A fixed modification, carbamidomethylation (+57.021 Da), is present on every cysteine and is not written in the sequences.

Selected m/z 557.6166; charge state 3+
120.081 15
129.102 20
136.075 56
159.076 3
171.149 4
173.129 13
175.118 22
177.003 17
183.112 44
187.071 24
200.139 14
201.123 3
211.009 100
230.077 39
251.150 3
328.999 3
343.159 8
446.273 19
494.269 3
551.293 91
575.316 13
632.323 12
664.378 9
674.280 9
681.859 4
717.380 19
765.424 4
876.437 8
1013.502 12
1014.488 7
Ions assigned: 175.118 y1, 494.269 y4, 551.293 y5, 664.378 y6, 765.424 y7, 230.077 b2, 343.159 b3, 173.129 int(VT-CO), 183.112 int(VT-H2O), 201.123 int(VT), 120.081 imm(F), 136.075 imm(Y)
Proposed peptide: DNLYVTEATIGATFR (confidence 0.99)
PTMs: none
Calculated monoisotopic mass: 1669.8312 Da
Matched intensity: 51%
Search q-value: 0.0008
Protein: Lipoprotein (PP_0753, Q88PU5)
Residues: 122-136
Species: Pseudomonas putida
Observed mass: 1669.828 Da
Residues whose order the peaks leave open: D1-N2, Y4-A8, A12-F14

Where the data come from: Sample from Pseudomonas putida KT2440. The peptides result from digestion with trypsin. Data were collected on LTQ Orbitrap XL.